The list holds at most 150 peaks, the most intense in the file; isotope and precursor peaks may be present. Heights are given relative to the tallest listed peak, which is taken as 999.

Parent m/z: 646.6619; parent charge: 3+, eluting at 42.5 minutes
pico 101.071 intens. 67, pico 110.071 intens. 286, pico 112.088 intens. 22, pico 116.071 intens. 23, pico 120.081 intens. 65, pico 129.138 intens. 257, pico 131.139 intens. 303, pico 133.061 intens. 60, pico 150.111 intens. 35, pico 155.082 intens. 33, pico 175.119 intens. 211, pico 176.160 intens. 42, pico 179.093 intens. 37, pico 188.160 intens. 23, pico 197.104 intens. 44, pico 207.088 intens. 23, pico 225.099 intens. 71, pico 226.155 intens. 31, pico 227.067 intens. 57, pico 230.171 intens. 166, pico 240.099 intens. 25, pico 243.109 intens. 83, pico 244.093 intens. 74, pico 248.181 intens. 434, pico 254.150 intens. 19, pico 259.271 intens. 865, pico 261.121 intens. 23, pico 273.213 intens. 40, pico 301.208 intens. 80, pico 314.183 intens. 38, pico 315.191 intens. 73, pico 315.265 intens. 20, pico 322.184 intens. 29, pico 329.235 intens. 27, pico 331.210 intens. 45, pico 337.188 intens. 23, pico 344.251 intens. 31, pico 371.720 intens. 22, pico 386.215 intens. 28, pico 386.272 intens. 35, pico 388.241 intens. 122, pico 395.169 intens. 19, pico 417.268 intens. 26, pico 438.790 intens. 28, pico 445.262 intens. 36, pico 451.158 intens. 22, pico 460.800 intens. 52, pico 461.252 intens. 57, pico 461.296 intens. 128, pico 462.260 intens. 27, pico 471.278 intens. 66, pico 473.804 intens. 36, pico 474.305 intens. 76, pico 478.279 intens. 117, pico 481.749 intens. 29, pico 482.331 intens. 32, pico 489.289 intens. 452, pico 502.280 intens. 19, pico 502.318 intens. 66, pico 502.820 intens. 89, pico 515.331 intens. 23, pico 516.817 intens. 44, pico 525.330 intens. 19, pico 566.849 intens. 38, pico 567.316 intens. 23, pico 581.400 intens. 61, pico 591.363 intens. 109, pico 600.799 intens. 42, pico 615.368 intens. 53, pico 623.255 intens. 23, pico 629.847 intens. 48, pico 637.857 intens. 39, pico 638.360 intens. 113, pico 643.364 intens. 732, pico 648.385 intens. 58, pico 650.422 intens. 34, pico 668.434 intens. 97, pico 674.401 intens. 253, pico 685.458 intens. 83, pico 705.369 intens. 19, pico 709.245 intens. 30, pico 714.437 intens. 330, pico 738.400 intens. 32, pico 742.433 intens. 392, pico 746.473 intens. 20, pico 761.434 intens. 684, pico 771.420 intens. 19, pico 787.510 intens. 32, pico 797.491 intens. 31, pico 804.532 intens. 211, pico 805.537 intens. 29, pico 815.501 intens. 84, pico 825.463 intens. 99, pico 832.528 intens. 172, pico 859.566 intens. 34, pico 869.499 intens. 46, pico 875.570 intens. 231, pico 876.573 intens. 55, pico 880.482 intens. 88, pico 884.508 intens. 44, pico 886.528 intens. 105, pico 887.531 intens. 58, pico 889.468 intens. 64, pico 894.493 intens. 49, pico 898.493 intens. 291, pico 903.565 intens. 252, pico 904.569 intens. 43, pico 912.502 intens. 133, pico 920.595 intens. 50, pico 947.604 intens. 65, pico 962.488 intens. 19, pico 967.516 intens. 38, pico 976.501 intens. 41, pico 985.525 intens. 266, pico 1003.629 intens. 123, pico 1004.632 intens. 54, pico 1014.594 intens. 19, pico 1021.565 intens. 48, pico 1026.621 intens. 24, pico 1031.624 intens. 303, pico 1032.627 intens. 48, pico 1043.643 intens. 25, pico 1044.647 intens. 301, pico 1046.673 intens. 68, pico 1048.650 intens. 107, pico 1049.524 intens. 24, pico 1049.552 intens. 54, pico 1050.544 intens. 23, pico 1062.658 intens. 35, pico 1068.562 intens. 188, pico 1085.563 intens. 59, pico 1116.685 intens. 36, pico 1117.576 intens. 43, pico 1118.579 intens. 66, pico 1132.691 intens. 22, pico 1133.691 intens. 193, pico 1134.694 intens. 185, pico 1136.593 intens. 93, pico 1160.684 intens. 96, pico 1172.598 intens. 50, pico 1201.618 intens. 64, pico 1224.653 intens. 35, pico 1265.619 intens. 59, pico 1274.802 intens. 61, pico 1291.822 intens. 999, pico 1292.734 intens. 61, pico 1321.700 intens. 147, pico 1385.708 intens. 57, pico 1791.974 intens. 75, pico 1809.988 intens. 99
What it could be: {"[TMT6plex]-ASTPGVM[Oxidation]SHSM[Oxidation]IFGVR": "99%"}
PTMs: a TMT 6/10/11-plex tag on the N-terminus, oxidation on M7 and oxidation on M11
Precursor mass error: -3.3 ppm
Matched intensity: 40%
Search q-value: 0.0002
Protein: D-aminopeptidase (dppA, P26902)
Location: 107-122
Species: Bacillus subtilis
Measured neutral mass: 1936.964 Da
Ions assigned:
mz,ion
175.119,y1 +R
331.210,y3 +GV
478.279,y4 +F
591.363,y5 +I
738.400,y6 +M[Oxidation]
962.488,y8 +HS
481.749,y8++
1049.524,y9 +S
301.208,b1 +[TMT6plex]-A
388.241,b2 +S
489.289,b3 +T
643.364,b5 +PG
742.433,b6 +V
889.468,b7 +M[Oxidation]
976.501,b8 +S
600.799,b10++ +HS
314.183,y3-NH3
461.252,y4-NH3
674.401,y6-CH4SO
761.434,y7-CH4SO
898.493,y8-CH4SO
985.525,y9-CH4SO
1385.708,y13-CH4SO
471.278,b3-H2O
912.502,b8-CH4SO
1136.593,b10-CH4SO
273.213,a1
461.296,a3
615.368,a5
714.437,a6
254.150,internal PGV
110.071,H immonium
112.088,R-NH3 immonium
120.081,F immonium
230.171,cleaved tag
129.138,reporter
131.139,reporter
462.260,y4-NH3 iso1

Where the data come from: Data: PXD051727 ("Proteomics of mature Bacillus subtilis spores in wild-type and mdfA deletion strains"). The sample was obtained from Bacillus subtilis PY79. Experimental condition: strain: PY79; material: mature spores; extract: high pH reversed-phase peptide fraction; fraction: 8. The enzyme used for digestion was trypsin. The instrument used was Orbitrap Fusion.